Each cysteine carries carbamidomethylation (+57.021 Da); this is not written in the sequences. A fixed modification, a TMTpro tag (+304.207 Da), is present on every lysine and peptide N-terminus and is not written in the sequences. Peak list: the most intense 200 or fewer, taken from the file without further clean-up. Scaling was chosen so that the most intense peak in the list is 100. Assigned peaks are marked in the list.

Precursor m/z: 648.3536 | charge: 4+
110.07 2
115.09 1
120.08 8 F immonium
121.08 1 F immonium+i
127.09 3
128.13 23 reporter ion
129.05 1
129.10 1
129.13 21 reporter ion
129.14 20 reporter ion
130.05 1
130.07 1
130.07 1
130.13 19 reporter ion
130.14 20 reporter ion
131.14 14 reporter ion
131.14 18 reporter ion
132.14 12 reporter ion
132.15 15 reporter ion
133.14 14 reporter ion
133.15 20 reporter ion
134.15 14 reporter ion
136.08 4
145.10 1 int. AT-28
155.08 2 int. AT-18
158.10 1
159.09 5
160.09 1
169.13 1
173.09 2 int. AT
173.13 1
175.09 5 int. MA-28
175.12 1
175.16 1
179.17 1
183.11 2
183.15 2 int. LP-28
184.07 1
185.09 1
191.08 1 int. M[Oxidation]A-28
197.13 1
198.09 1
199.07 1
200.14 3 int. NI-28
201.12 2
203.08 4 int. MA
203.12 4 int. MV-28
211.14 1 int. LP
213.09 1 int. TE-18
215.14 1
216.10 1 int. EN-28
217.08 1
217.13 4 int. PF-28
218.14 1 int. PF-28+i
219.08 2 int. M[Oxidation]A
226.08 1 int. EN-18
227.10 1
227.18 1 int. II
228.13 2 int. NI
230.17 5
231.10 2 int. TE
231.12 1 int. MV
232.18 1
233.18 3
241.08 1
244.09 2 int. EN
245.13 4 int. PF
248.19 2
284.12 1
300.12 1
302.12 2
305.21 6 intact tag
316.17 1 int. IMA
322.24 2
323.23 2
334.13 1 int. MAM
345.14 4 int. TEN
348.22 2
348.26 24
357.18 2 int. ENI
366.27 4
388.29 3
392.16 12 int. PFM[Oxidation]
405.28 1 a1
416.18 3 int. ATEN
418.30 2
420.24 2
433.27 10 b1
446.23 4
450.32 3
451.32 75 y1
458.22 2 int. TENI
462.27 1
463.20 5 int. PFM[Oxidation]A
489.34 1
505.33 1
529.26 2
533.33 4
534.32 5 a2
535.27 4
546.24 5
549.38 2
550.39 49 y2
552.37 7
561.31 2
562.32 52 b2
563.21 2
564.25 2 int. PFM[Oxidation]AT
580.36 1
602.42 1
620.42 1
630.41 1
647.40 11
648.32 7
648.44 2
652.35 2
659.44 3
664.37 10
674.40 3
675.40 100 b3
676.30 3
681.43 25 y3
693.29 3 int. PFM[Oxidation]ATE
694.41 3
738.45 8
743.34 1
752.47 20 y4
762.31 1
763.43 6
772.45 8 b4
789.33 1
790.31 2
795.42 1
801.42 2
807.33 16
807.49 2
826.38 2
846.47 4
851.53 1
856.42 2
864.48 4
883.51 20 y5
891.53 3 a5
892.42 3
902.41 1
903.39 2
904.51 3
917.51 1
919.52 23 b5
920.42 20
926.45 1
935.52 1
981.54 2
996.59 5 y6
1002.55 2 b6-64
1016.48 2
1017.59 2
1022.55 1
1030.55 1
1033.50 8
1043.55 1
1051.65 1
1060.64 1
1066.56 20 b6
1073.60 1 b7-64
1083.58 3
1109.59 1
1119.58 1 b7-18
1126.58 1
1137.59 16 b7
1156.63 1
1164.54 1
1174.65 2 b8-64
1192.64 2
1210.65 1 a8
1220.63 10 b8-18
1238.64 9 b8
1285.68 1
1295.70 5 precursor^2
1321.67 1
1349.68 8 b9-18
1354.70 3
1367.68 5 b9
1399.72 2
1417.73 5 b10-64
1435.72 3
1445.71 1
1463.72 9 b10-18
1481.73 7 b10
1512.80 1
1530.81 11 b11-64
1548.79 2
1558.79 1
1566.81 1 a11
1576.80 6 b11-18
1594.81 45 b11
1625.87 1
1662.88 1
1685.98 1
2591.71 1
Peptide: QELPFM[Oxidation]ATENIIMAMVK (99%)
Modified residues: oxidation on M6; Elemental formula: C103[13C]14H194N22[15N]4O32S3; Precursor neutral mass: 2589.385 Da

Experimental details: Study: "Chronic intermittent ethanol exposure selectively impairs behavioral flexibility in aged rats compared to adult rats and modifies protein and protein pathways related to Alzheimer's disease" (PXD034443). Species of origin: Rattus norvegicus. Protease: trypsin. Run on Q Exactive HF.